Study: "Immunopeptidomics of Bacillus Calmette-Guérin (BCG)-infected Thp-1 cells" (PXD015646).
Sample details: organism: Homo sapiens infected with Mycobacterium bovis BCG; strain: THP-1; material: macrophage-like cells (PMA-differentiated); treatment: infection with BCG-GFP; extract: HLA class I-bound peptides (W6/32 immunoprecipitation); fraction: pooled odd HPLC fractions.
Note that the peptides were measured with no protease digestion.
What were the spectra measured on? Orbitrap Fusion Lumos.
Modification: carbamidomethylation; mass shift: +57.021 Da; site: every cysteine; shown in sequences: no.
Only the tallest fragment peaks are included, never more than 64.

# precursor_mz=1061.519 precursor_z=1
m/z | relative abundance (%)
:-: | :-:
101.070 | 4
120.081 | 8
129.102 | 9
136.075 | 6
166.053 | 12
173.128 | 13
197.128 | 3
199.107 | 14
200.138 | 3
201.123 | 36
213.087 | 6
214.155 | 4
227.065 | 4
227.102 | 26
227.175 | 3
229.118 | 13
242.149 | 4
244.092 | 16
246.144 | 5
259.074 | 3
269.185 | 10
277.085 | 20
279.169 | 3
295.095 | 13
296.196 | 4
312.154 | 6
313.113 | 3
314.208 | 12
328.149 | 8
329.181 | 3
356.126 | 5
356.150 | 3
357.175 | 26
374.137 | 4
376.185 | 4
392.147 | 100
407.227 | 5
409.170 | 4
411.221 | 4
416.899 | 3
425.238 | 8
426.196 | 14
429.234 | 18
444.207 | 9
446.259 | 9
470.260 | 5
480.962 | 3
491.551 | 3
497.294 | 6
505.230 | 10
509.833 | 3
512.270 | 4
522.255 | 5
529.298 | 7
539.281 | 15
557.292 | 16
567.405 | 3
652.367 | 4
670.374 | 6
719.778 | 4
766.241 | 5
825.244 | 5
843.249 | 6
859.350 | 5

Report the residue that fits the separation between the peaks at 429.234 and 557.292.
A gap of 128.058 fits glutamine (Q), residue mass 128.059.

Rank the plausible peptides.
SLLDQIPEM[Oxidation] 0.99

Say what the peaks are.
101.070 -> imm(Q); 166.053 -> y1; 173.128 -> a2; 199.107 -> internal PE-CO; 201.123 -> b2; 214.155 -> internal QI-CO; 227.102 -> internal PE; 227.175 -> internal LL; 229.118 -> internal LD; 242.149 -> internal QI; 244.092 -> internal DQ; 277.085 -> y2-H2O; 295.095 -> y2; 314.208 -> b3; 328.149 -> y3-CH4SO; 357.175 -> internal LDQ; 374.137 -> y3-H2O; 392.147 -> y3; 411.221 -> b4-H2O; 429.234 -> b4; 470.260 -> internal LLDQ; 505.230 -> y4; 529.298 -> a5; 539.281 -> b5-H2O; 557.292 -> b5; 652.367 -> b6-H2O; 670.374 -> b6

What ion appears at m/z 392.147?
It is y3 at m/z 392.147: the last 3 residues (PEM), charge 1+.